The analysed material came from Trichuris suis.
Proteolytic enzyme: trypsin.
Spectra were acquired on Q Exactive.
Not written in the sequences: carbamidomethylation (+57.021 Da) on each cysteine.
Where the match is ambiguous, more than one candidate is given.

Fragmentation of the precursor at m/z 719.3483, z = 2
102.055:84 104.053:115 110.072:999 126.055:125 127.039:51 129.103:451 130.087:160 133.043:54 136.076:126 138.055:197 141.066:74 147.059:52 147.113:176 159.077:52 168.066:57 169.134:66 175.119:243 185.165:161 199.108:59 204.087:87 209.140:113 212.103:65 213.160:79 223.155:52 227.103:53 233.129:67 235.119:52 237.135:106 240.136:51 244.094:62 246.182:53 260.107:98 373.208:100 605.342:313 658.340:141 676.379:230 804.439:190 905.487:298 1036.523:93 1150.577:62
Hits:
1) GTENMTQAPYAVR: 0.99
Elemental formula: C60H96N18O21S | Monoisotopic mass: 1436.6718 Da | Matched intensity: 33% | Observed mass: 1436.682 Da | Specificity: one end was not made by the enzyme | Order taken from the database: G1-T2, P9-V12
Peak labels:
  102.055 immonium E
  104.053 immonium M
  136.076 immonium Y
  141.066 b2-H2O
  159.077 b2
  175.119 y1
  605.342 y5
  676.379 y6
  804.439 y7
  905.487 y8
  1036.523 y9
  1150.577 y10